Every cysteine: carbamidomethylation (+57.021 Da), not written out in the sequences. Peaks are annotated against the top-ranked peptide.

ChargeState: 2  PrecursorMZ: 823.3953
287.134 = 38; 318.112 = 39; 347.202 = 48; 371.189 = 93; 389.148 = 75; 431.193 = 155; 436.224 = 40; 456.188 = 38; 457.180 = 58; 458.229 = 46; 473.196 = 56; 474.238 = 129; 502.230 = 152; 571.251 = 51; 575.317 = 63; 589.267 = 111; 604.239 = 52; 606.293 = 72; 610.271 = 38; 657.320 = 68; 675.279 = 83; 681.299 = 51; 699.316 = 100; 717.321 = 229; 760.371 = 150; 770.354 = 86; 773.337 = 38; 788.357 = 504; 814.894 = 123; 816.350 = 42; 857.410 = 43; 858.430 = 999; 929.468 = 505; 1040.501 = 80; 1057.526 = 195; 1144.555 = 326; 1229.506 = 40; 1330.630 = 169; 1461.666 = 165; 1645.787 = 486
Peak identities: y3 +ATR (347.202), y5 +DI (575.317), y8 +PAD (858.430), y9 +A (929.468), y10 +Q (1057.526), y11 +S (1144.555), y13 +DA (1330.630), y14 +M (1461.666), b4 (431.193), b5 +A (502.230), b6 +S (589.267), b7 +Q (717.321), b8 +A (788.357), y10-17 (1040.501), b6-18 (571.251), b7-18 (699.316), b8-18 (770.354), a5 (474.238), parent-17^2 (814.894), parent (1645.787), int ASQ (287.134), int MDA (318.112)
Proposed peptides:
- ALMDASQAPADDIATR (prob. 0.99)
Elemental formula: C67H112N20O26S; Monoisotopic mass: 1644.7777 Da; Error: -1.0 ppm; Intensity explained: 81%; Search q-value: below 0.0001; Protein match: Protein FlaF (flaF, P21295); Residues: 12-27; Organism: Caulobacter vibrioides; Measured neutral mass: 1644.776 Da; Stretches of unproven order: A1-L2, P9-D11, D12-I13, A14-R16

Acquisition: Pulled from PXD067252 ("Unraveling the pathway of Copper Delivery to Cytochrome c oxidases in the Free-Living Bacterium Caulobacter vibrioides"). organism=Caulobacter vibrioides NA1000. Experimental condition: strain: NA1000; material: whole cells. Digestion: trypsin. Tandem mass spectra were obtained on timsTOF Pro.